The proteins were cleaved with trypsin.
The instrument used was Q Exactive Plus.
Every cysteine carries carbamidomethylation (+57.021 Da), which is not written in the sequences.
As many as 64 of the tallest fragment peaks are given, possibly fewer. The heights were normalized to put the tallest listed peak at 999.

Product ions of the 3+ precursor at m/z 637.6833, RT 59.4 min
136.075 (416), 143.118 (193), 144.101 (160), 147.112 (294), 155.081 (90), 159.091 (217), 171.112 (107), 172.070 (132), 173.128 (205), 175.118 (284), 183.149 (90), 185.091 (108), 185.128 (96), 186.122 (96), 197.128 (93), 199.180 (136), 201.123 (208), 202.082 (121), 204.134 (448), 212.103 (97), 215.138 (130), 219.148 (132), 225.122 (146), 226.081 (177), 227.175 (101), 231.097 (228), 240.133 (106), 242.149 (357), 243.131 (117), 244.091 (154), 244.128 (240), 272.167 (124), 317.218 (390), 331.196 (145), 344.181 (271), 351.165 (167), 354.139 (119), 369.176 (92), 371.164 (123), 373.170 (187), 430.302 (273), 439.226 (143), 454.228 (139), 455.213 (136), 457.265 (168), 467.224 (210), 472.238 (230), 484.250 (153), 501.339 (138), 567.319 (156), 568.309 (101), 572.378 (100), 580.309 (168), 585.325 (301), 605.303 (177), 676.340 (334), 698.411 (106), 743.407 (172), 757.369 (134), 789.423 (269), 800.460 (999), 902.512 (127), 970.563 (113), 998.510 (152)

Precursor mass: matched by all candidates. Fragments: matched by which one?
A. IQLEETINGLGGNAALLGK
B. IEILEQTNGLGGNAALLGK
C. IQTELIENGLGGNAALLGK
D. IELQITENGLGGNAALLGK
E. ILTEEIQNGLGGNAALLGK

C = IQTELIENGLGGNAALLGK. b and y ions matched in the spectrum: 10 for A, 10 for B, 13 for C, 11 for D and 11 for E.

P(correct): 90%
What each peak is:
- 800.460: y9
- 204.134: y2
- 317.218: y3
- 242.149: b2
- 585.325: b5
- 147.112: y1
- 430.302: y4
- 344.181: internal TEL
- 472.238: b4
- 457.265: internal TELI
- 998.510: b9
- 225.122: b2-NH3
- 454.228: b4-H2O
- 501.339: y5
- 455.213: b4-NH3
- 970.563: y11
- 698.411: b6
- 572.378: y6
- 186.122: y2-H2O